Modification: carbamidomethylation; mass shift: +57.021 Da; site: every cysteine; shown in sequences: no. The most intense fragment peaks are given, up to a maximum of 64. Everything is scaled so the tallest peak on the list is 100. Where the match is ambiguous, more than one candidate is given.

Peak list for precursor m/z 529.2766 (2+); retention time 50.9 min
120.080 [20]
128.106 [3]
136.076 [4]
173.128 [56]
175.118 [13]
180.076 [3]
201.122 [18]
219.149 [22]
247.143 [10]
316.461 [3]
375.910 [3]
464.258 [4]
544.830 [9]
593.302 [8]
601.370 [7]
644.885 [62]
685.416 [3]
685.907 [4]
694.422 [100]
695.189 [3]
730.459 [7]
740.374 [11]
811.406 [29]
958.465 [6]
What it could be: {"VFAFEAFAR": "confident"}
Modified residues: none
Monoisotopic mass: 1056.5393 Da
Intensity explained: 30%
Bonds covered: 6 of 8
Protein match: Alpha-1,3/1,6-mannosyltransferase ALG2 (algn-2, Q19265)
Position in protein: 382-390
Species: Caenorhabditis elegans
Observed mass: 1056.539 Da
Residues the ladder does not order: A6-A8
Peaks accounted for:
mz,ion
175.118,y1
464.258,y4
593.302,y5
740.374,y6
811.406,y7
958.465,y8
247.143,b2
219.149,a2
120.080,F immonium

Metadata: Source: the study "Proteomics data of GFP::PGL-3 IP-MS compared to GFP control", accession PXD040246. Material from Caenorhabditis elegans was analysed. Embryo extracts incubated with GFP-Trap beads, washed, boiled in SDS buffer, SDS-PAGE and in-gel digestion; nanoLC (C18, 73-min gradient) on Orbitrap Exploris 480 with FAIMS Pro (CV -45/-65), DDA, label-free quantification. Conditions of this sample: material: embryos; treatment: heat stress (26 °C); extract: GFP-Trap immunoprecipitation. The digestion used trypsin. The spectra come from Orbitrap Exploris 480, and fragmentation was by HCD.